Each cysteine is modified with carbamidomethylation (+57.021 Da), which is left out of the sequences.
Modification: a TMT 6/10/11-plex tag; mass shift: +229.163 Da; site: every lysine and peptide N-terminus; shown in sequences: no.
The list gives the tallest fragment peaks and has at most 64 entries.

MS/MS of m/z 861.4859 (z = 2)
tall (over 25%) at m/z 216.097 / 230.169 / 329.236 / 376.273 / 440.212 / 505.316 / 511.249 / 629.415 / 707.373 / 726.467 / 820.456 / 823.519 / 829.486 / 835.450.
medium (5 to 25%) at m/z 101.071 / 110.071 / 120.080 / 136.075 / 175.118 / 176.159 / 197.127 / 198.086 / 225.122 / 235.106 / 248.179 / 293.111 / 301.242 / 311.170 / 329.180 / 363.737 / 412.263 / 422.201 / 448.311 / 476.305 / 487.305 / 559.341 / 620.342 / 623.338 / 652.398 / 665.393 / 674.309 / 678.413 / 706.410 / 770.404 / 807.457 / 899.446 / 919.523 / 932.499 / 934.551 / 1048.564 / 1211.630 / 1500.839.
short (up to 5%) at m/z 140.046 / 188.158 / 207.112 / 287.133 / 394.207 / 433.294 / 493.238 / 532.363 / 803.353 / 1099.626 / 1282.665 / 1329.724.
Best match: VFM(+15.99)FEPPPGVK
Chance of being right: 0.99
Modified residues: oxidation on M3
Matched intensity: 52%
Bonds covered: 9 of 10
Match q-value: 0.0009
Taxon: Nematostella vectensis
Observed mass: 1720.957 Da
Stretches of unproven order: G9-V10
Peak identities: 376.273 = y1; 532.363 = y3; 629.415 = y4; 726.467 = y5; 363.737 = y5(2+); 823.519 = y6; 412.263 = y6(2+); 1099.626 = y8; 329.236 = b1; 476.305 = b2; 623.338 = b3; 770.404 = b4; 899.446 = b5; 934.551 = y7-H2O; 559.341 = b3-CH4SO; 706.410 = b4-CH4SO; 835.450 = b5-CH4SO; 932.499 = b6-CH4SO; 301.242 = a1; 448.311 = a2; 829.486 = prec-CH4SO(2+); 120.080 = immonium F; 230.169 = tag ion

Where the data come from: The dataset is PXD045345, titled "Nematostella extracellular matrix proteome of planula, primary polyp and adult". The analysed material came from Nematostella vectensis. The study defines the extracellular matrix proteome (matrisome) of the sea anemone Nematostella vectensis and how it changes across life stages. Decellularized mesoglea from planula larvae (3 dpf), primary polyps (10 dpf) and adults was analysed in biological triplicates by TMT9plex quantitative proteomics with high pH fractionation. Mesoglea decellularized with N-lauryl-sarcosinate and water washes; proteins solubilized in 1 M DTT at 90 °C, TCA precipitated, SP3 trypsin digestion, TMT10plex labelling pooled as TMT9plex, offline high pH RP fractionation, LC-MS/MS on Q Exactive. Sample conditions: material: decellularized mesoglea (extracellular matrix). The enzyme used for digestion was trypsin. Instrument: Q Exactive.